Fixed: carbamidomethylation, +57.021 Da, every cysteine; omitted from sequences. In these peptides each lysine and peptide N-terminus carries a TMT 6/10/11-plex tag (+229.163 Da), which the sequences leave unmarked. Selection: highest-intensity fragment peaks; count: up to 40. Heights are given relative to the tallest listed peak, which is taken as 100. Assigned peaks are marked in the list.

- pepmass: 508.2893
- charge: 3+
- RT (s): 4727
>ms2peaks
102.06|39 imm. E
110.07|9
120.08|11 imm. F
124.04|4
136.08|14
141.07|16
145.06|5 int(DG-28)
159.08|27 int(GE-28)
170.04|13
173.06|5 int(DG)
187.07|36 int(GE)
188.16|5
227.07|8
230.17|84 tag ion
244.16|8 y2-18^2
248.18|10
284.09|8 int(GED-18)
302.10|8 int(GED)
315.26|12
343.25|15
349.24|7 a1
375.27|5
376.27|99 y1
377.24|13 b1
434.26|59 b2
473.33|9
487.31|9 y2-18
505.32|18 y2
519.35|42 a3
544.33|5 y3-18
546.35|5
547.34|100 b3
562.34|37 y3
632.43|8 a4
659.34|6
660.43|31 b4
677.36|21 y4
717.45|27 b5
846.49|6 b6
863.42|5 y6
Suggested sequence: FGLLGEDGEK [99%]
Modified residues: only the fixed ones
Theoretical neutral mass: 1521.8445 Da
Share of listed intensity explained: 85%
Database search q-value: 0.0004

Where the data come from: The material is from Bos taurus. Experimental condition: strain: Holstein; material: blood plasma. The peptides come from proteins digested with trypsin. The peptides were measured on Q Exactive Plus.